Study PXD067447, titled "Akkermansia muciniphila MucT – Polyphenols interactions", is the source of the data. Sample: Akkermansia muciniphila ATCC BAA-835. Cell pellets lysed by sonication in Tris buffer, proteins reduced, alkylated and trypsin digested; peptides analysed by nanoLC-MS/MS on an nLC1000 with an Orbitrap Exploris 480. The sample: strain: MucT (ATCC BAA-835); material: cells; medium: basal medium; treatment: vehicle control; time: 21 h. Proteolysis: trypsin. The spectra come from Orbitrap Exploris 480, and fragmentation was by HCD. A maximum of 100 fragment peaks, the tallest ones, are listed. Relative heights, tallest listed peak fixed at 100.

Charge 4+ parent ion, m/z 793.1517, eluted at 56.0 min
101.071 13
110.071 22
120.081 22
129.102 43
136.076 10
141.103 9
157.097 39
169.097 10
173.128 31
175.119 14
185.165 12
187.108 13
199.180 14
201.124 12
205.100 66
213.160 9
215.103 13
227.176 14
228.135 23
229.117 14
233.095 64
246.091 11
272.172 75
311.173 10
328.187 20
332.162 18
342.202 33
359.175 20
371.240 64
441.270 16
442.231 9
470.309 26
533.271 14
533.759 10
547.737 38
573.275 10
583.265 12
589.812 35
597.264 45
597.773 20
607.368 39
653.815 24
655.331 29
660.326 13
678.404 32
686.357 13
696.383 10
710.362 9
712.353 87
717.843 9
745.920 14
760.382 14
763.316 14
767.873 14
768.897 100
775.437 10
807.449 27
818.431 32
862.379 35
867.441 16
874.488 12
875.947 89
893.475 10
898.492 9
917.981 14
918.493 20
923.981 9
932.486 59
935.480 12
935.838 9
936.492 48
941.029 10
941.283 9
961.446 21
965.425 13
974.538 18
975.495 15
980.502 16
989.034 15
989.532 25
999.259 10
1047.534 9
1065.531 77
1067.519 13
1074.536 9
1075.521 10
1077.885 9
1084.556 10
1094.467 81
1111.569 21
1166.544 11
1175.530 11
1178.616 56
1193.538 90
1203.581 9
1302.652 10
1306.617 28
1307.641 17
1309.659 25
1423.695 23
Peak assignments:
* 175.12 = y1
* 272.17 = y2
* 371.24 = y3
* 470.31 = y4
* 607.37 = y5
* 678.40 = y6
* 807.45 = y7
* 936.49 = y8
* 1065.53 = y9
* 533.27 = y9^2+
* 1178.62 = y10
* 589.81 = y10^2+
* 1309.66 = y11
* 655.33 = y11^2+
* 1423.70 = y12
* 712.35 = y12^2+
* 768.90 = y13^2+
* 818.43 = y14^2+
* 875.95 = y15^2+
* 932.49 = y16^2+
* 989.03 = y17^2+
* 233.10 = b2
* 332.16 = b3
* 965.43 = b9
* 1094.47 = b10
* 547.74 = b10^2+
* 1193.54 = b11
* 1306.62 = b12
* 653.82 = b12^2+
* 710.36 = b13^2+
* 767.87 = b14^2+
* 760.38 = y13-17^2+
* 1175.53 = b11-18
* 205.10 = a2
* 169.10 = VS-18 internal
* 185.17 = VL-28 internal
* 187.11 = VS internal
* 199.18 = LL-28 internal
* 201.12 = EV-28 internal
* 213.16 = VL internal
* 215.10 = DV internal
* 227.18 = LL internal
* 228.14 = LN internal
* 229.12 = EV internal
* 246.09 = NM internal
* 328.19 = LDV internal
* 342.20 = EVL internal
* 359.18 = LNM internal
* 441.27 = VLLD internal
* 442.23 = DVLN internal
* 110.07 = imm. H
* 989.53 = y17^2+ isotope
Candidate: TMVSDKTSDEVLLDVLNMLEEEAHVVPR
Confidence: confident, 99%
Formula: C135H225N35O48S2
Explained intensity: 70%
Bond coverage: 21 of 27
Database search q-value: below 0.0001
Protein match: D-ribose pyranase (Amuc_2159, B2UPT8)
Observed mass: 3168.578 Da